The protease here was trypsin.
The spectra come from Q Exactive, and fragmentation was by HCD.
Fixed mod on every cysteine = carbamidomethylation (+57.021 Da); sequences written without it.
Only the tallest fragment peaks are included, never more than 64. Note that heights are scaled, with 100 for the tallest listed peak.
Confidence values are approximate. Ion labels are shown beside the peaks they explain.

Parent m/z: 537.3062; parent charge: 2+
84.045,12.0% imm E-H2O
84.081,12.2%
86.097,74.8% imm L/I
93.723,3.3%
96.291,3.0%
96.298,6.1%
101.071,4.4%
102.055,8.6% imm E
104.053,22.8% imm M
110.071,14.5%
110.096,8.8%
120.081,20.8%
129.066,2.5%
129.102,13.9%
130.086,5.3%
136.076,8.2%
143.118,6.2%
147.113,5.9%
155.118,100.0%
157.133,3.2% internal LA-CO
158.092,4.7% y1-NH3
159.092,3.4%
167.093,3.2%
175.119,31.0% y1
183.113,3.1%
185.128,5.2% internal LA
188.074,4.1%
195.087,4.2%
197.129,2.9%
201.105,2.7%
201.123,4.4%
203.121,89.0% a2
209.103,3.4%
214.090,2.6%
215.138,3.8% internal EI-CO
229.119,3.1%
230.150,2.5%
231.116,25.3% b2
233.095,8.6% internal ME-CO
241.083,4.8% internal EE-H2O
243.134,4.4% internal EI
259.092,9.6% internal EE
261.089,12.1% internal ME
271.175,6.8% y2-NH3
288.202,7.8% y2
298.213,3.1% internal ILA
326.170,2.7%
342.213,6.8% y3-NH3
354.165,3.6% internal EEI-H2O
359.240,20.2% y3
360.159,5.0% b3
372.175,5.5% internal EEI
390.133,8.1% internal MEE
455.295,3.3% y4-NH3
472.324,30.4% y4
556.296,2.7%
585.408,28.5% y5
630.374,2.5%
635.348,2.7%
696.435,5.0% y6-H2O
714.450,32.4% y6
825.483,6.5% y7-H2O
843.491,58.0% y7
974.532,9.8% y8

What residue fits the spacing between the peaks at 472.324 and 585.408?
With a residue mass of 113.084, leucine or isoleucine (L/I) matches the gap of 113.084.

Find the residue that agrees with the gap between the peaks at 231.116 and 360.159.
It works out to 129.043, which fits glutamate (E) (residue mass 129.043).

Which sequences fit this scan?
#1 VMEEILALR, 0.99

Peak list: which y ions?
y1, y2, y3, y4, y5, y6, y7 and y8.